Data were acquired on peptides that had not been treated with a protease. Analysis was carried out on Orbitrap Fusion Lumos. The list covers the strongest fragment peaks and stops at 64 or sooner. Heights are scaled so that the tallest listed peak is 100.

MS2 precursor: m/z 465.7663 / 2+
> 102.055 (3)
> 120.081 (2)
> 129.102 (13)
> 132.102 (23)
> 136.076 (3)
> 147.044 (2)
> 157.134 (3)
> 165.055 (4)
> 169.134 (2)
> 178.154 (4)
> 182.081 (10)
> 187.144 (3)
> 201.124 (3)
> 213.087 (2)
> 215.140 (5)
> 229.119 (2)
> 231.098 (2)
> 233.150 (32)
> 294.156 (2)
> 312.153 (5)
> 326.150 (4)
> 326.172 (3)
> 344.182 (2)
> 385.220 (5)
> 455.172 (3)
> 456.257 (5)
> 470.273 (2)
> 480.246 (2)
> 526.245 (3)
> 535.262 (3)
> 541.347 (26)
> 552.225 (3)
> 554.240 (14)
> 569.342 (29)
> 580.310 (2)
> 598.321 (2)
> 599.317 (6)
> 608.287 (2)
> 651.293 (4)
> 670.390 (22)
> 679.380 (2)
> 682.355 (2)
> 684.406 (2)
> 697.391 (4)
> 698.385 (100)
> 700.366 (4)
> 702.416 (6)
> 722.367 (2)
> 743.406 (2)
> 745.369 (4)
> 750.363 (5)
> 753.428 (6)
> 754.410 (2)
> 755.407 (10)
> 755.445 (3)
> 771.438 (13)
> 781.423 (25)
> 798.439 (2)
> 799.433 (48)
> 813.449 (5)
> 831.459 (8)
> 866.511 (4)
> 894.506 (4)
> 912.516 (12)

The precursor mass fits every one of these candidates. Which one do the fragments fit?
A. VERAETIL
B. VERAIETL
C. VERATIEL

B, namely VERAIETL.

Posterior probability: 0.99
Ion assignments: [(132.102, "y1"), (233.150, "y2"), (702.416, "y6"), (831.459, "y7"), (229.119, "b2"), (385.220, "b3"), (456.257, "b4"), (569.342, "b5"), (698.385, "b6"), (799.433, "b7"), (215.140, "y2-H2O"), (344.182, "y3-H2O"), (684.406, "y6-H2O"), (813.449, "y7-H2O"), (781.423, "b7-H2O"), (201.124, "a2"), (541.347, "a5"), (670.390, "a6"), (771.438, "a7"), (213.087, "int(ET-H2O)"), (231.098, "int(ET)"), (470.273, "int(ERAI)"), (102.055, "Imm-E")]